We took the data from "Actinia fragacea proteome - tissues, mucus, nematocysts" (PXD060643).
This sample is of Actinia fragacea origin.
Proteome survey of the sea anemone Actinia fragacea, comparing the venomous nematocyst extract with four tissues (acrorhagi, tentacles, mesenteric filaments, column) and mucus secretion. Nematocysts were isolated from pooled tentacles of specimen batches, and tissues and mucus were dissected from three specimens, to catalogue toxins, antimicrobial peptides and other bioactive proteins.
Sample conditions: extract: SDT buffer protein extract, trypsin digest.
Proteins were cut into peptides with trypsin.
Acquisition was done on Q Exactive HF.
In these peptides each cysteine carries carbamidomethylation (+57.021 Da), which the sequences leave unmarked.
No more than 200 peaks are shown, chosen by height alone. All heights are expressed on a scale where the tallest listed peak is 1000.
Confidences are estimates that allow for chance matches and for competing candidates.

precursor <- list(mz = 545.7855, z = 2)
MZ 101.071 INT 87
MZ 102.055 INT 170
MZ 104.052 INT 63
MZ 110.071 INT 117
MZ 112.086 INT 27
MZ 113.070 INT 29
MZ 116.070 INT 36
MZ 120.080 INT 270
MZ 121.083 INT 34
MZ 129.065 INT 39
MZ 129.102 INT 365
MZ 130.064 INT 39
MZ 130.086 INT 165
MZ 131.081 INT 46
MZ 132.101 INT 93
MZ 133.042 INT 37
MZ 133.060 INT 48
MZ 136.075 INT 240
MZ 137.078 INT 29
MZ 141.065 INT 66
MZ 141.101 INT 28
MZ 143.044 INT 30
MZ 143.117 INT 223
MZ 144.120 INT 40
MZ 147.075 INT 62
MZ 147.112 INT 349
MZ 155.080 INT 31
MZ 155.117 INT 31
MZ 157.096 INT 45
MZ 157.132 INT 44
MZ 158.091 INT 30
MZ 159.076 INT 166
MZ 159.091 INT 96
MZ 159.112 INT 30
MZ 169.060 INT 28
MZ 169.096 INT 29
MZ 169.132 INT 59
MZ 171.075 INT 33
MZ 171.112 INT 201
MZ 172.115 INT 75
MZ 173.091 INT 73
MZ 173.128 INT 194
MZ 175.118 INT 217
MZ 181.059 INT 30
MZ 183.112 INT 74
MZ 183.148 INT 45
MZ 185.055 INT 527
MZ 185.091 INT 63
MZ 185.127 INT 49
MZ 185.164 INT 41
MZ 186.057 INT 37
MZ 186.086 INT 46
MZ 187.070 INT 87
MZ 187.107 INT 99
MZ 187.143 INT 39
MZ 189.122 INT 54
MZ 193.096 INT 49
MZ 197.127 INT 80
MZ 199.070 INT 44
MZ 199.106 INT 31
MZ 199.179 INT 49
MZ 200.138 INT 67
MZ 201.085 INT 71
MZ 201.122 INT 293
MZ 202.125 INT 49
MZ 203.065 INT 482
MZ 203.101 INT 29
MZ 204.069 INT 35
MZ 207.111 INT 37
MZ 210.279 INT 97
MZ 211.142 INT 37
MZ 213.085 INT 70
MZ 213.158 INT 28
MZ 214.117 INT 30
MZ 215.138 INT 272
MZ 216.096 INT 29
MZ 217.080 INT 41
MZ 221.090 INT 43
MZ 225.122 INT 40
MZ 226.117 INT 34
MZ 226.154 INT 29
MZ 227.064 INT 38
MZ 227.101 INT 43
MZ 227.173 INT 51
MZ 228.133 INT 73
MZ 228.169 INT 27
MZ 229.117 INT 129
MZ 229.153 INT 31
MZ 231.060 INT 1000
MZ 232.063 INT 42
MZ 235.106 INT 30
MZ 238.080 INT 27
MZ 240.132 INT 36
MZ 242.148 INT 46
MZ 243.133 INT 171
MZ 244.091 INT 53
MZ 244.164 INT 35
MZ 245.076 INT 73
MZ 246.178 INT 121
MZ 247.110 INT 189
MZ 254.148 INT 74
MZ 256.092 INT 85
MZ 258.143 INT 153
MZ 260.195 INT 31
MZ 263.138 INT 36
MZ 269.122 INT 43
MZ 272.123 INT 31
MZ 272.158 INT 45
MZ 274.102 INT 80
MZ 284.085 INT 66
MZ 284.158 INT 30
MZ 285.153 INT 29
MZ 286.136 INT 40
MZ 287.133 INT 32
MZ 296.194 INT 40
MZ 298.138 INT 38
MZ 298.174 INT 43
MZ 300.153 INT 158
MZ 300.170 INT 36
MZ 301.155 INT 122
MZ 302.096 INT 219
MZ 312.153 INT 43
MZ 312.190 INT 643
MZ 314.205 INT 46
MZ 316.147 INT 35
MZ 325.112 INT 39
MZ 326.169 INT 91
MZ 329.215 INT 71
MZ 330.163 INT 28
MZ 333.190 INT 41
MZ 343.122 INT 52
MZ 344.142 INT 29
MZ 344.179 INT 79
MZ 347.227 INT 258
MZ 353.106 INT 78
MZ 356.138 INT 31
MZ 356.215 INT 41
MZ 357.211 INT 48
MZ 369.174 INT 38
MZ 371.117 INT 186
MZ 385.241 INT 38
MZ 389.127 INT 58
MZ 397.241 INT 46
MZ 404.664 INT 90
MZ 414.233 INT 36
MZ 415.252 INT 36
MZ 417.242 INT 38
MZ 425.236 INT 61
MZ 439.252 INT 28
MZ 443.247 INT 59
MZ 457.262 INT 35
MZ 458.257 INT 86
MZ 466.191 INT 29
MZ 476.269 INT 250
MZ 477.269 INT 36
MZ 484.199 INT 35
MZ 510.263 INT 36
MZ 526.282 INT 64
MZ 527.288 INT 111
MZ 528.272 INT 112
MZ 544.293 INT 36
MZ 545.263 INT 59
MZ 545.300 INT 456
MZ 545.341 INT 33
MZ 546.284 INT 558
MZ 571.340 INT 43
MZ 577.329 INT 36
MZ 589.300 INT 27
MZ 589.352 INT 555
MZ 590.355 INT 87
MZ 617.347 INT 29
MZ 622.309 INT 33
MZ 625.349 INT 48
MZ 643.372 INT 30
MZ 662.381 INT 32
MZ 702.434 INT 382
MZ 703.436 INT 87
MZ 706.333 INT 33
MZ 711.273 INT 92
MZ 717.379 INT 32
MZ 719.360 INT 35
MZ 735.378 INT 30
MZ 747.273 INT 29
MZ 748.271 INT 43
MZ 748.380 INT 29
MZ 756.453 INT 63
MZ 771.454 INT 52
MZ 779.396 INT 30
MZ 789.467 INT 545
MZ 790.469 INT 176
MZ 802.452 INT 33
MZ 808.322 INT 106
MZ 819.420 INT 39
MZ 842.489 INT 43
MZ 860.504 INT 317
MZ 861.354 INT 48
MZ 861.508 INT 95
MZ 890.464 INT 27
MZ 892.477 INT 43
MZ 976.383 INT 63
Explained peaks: 147.112 y1, 246.178 y2, 347.227 y3, 476.269 y4, 589.352 y5, 702.434 y6, 789.467 y7, 860.504 y8, 231.060 b2, 302.096 b3, 389.127 b4, 129.102 y1-H2O, 130.086 y1-NH3, 228.169 y2-H2O, 229.153 y2-NH3, 329.215 y3-H2O, 458.257 y4-H2O, 571.340 y5-H2O, 771.454 y7-H2O, 842.489 y8-H2O, 284.085 b3-H2O, 371.117 b4-H2O, 484.199 b5-H2O, 203.065 a2, 274.102 a3, 254.148 ASL-H2O internal, 272.158 ASL internal, 296.194 SLL-H2O internal, 312.153 ETV-H2O internal, 314.205 SLL internal, 326.169 LET-H2O internal, 330.163 ETV internal, 344.179 LET internal, 356.215 LLE internal, 385.241 ASLL internal, 443.247 SLLE internal, 457.262 LLET internal, 102.055 immonium E, 204.069 a2 isotope, 232.063 b2 isotope, 477.269 y4 isotope, 590.355 y5 isotope, 703.436 y6 isotope, 790.469 y7 isotope, 861.508 y8 isotope
Sequence: DDASLLETVK
Probability: 0.99
Competing matches: -
Mods: none
Chemical formula: C46H79N11O19
Precursor error: +1.0 ppm
Intensity explained: 38%
Bonds covered: 8 of 9
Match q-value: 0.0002
From protein: Protein LONG AFTER FAR-RED 3-like (LOC116297822, A0A6P8I2F3)
Termini: one end was not made by the enzyme
Residues the ladder does not order: none